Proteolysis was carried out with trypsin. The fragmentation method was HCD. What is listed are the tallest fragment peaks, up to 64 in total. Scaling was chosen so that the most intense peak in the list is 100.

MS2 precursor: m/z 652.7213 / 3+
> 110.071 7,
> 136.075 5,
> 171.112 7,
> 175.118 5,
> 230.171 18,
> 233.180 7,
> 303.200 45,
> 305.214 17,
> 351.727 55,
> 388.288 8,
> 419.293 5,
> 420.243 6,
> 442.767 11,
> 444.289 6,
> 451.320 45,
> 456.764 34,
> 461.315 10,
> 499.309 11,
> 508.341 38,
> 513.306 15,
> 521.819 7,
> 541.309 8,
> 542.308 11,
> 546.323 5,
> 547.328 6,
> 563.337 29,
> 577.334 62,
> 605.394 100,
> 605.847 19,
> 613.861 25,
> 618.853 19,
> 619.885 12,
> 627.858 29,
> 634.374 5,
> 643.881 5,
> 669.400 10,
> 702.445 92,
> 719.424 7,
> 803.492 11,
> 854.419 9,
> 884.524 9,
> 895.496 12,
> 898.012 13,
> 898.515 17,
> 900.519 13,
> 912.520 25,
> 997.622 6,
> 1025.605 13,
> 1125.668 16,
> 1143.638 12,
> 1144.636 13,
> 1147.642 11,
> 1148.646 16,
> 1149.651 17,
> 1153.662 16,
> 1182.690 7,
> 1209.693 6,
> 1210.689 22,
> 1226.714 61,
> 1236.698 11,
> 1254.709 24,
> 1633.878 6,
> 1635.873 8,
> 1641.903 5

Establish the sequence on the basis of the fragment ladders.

At charge 3+, a precursor m/z of 652.7213 gives a neutral mass of 1955.142 Da.

The y ladder begins at 19.018 (water plus a proton) and is read from the C-terminus:
y1 451.320: +432.302 = K(+304.21)
y2 508.341: +57.021 = G
y3 605.394: +97.053 = P
y4 702.445: +97.051 = P
y5 803.492: +101.047 = T
Subtracting the last y ion from MH+: 1152.66 = an unread stretch

b ladder as read from the N-terminus, with a proton (1.007) as the base:
b1 461.315: +460.308 = R with the terminal +304.21
b ion 912.520: +451.205 = an unread stretch
b ion 1025.605: +113.085 = L/I
b ion 1153.662: +128.057 = Q
b ion 1254.709: +101.047 = T

Putting the steps together: [+304.2071]-R[451.205]LQTPPGK[+304.2071]. This is not a full sequence. I and L are not distinguished.

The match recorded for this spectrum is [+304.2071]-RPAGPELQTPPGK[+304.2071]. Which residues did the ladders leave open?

PAGPE weighs 451.207, for the gap of 451.205.
Peptide mass: 1955.145 Da (calculated).

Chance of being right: 99%
Assigned peaks:
* 303.200 = y3++
* 305.214 = intact tag
* 351.727 = y4++
* 451.320 = y1+
* 456.764 = b6++
* 461.315 = b1+
* 508.341 = y2+
* 513.306 = b7++
* 577.334 = b8++
* 605.394 = y3+
* 618.853 = b9-H2O++
* 627.858 = b9++
* 669.400 = b4-NH3+
* 702.445 = y4+
* 803.492 = y5+
* 884.524 = a6+
* 895.496 = b6-NH3+
* 912.520 = b6+
* 1025.605 = b7+
* 1125.668 = a8+
* 1153.662 = b8+
* 1226.714 = a9+
* 1236.698 = b9-H2O+
* 1254.709 = b9+